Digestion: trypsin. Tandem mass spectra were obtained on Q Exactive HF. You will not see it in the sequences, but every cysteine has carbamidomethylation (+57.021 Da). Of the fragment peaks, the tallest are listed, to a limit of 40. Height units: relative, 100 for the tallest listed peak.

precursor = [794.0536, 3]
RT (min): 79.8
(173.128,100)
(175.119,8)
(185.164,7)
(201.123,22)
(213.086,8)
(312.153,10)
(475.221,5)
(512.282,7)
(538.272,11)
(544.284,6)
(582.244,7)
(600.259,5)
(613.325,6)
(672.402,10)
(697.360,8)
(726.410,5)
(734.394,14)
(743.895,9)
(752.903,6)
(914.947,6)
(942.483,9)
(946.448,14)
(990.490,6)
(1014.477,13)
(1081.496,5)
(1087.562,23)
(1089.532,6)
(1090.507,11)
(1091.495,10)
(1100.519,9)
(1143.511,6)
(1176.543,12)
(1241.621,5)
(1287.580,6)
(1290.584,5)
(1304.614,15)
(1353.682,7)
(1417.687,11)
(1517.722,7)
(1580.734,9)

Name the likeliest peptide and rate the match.
SISGGSPDVYIQSM(ox)SELTHVEK
How sure: 99%

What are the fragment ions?
173.128 → a2
201.123 → b2
213.086 → int(PD)
312.153 → int(PDV)
512.282 → y4
613.325 → y5
726.410 → y6
942.483 → y8
946.448 → y16(2+)
1081.496 → y20-H2O(2+)
1089.532 → y9
1090.507 → y20(2+)
1176.543 → y10
1287.580 → y11-NH3
1304.614 → y11
1417.687 → y12
1580.734 → y13

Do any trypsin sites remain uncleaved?
No.

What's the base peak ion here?
It is a2 at m/z 173.128: the first 2 residues (SI), charge 1+, minus CO.

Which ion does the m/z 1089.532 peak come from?
The peak at m/z 1089.532 comes from y9, that is, the last 9 residues (MSELTHVEK), charge 1+.

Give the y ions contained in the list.
y4, y5, y6, y8, y9, y10, y11, y12, y13, y16 and y20.